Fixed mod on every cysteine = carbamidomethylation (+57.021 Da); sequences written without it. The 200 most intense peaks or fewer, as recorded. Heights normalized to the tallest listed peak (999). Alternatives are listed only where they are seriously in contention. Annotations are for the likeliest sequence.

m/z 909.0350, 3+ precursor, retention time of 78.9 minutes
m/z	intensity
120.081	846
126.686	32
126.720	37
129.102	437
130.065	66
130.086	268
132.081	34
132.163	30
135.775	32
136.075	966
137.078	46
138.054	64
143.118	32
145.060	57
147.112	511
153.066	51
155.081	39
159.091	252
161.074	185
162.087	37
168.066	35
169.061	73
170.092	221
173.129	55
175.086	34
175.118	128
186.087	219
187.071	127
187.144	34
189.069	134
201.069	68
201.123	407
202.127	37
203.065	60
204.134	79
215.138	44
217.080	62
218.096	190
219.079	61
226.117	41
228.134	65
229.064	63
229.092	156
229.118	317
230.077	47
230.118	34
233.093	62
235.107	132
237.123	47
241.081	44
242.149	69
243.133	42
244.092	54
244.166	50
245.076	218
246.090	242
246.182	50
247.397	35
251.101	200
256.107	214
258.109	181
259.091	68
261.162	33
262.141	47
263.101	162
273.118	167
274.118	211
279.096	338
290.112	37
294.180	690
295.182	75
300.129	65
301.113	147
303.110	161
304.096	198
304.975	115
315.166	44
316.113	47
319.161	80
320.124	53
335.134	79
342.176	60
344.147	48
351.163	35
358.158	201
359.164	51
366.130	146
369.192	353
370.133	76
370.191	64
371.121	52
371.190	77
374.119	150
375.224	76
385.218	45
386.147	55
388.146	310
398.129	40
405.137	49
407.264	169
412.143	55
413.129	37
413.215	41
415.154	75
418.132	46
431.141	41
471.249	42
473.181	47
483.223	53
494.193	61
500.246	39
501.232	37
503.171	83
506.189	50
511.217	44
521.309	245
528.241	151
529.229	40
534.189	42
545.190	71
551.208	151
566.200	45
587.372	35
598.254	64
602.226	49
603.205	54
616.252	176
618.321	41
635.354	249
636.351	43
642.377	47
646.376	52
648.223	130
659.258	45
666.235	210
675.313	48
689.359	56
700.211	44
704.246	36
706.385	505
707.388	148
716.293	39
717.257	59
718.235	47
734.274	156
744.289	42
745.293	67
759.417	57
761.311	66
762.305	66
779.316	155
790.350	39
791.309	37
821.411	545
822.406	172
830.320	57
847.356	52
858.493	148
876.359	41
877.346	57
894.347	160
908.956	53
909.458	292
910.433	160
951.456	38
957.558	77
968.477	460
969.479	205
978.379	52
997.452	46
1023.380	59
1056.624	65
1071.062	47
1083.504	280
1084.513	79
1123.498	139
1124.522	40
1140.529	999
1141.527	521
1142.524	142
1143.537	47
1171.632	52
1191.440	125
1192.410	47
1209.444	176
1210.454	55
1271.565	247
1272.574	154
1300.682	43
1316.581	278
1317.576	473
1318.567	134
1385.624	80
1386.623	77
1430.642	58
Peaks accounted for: y1 +K 147.112, y2 +F 294.180, y3 +I 407.264, y3(2+) 204.134, y4 +N 521.309, y5 +N 635.354, y6 +A 706.385, y7 +D 821.411, y8 +F 968.477, y9 +D 1083.504, y10 +G 1140.529, y11 +M 1271.565, y12 +N 1385.624, b2 +YD 279.096, b3 +S 366.130, b5 +GQ 551.208, b6 +D 666.235, b7 +L 779.316, b8 +D 894.347, b9 +E 1023.380, b11 +EG 1209.444, y1-H2O 129.102, y1-NH3 130.086, y5-NH3 618.321, y6-NH3 689.359, y8-NH3 951.456, y10-NH3 1123.498, b4-H2O 405.137, b6-H2O 648.223, b7-H2O 761.311, b11-H2O 1191.440, b11-NH3 1192.410, a2 251.101, SG internal 145.060, GM-CO internal 161.074, EG-H2O internal 169.061, GQ internal 186.087, EG internal 187.071, GM internal 189.069, DL-CO internal 201.123, DS internal 203.065, DE-CO internal 217.080, MN-CO internal 218.096, NI internal 228.134, NN internal 229.092, DL internal 229.118, DF-CO internal 235.107, EE-H2O internal 241.081, QD internal 244.092, DE internal 245.076, MN internal 246.090, EE internal 259.091, DF internal 263.101, SGQ internal 273.118, ANN internal 300.129, GQD internal 301.113, GMN internal 303.110, MGD internal 304.096, EEG internal 316.113, GDF internal 320.124, NNI internal 342.176, DLD internal 344.147, LDE internal 358.158, DEE internal 374.119, DSGQ internal 388.146, ANNI internal 413.215, DANN internal 415.154, DEEG internal 431.141, Imm-F 120.081, Imm-Y 136.075, Imm-Y iso1 137.078, DL-CO internal iso1 202.127, y2 iso1 295.182, LDE internal iso1 359.164, y6 iso1 707.388, y8 iso1 969.479, y9 iso1 1084.513, y10 iso1 1141.527, y10 iso2 1142.524, y10 iso3 1143.537, b11 iso1 1210.454, y11 iso1 1272.574, y12 iso1 1386.623
Best match: YDSGQDLDEEGMNMGDFDANNIFK
Match confidence: high
Modifications: none
Elemental formula: C114H165N29O45S2
Theoretical neutral mass: 2724.0956 Da
Mass error: -4.5 ppm
Share of listed intensity explained: 66%
Protein: DnaJ homolog subfamily C member 7 (Dnajc7, Q9QYI3)
Protein positions: 447-470
Protein's organism: Mus musculus
Neutral mass: 2724.083 Da
Looks chimeric with: MSINAEDVVVGDLVEVK/2 at m/z 908.97, with b2 219.079, y2 246.182, y3 375.224, y5 587.372, y7 759.417, y8 858.493, y9 957.558, y10 1056.624

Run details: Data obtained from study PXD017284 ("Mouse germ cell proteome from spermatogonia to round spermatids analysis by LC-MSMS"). Material from Mus musculus was analysed. Sample conditions: material: male germ cells; fraction: fraction 1. Protease: trypsin. Data were collected with HCD fragmentation on Q Exactive HF.